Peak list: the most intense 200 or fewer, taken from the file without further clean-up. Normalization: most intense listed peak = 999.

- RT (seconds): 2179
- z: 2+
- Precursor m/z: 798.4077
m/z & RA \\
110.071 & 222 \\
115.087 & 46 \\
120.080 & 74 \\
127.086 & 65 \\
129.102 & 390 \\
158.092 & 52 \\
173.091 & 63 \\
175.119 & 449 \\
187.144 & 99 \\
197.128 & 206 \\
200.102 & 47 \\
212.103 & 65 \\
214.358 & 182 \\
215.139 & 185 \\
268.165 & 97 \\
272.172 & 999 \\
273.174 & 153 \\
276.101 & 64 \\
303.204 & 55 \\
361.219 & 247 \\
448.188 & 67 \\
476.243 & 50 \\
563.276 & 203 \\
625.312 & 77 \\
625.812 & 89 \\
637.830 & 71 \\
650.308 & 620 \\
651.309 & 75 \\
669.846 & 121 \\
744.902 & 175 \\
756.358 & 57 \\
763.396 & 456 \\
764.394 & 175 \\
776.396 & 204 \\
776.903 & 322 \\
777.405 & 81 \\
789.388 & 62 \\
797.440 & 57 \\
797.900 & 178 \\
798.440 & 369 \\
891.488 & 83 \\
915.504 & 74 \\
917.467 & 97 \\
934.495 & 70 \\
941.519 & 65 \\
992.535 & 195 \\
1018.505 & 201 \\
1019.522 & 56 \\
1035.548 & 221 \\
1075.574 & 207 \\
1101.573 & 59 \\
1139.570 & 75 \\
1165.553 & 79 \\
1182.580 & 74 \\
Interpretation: ITAQM[Oxidation]TK[Carbamyl]ISSDSVR [probable, 90%]
Mods: oxidation on M5 and carbamylation on K7
Elemental formula: C64H114N20O25S
Theoretical neutral mass: 1594.7985 Da
Mass error: +1.5 ppm
Matched intensity: 44%
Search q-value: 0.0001
Protein: VWFA domain-containing protein (DPMN_143807, A0A9D4JKC9)
Residues: 354-367
Protein's organism: Dreissena polymorpha
Observed mass: 1594.801 Da
Residues whose order the peaks leave open: I1-T2, A3-Q4, S12-V13
What each peak is: y1-NH3 (158.092); internal TA (173.091); y1 (175.119); a2 (187.144); b2-H2O (197.128); internal AQ (200.102); b2 (215.139); b3-H2O (268.165); internal QM[Oxidation] (276.101); y3 (361.219); internal TAQM[Oxidation] (448.188); y4 (476.243); y5 (563.276); y6 (650.308); y6 M+1 (651.309); y7 (763.396); y7 M+1 (764.394); y8-NH3 (917.467); y8 (934.495); y9-NH3 (1018.505); y9 (1035.548); y10-NH3 (1165.553); y10 (1182.580)

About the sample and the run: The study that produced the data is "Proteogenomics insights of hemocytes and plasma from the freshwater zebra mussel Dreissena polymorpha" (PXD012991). The biological material was derived from Dreissena polymorpha. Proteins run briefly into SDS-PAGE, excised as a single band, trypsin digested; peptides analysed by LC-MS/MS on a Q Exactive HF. enzyme=trypsin.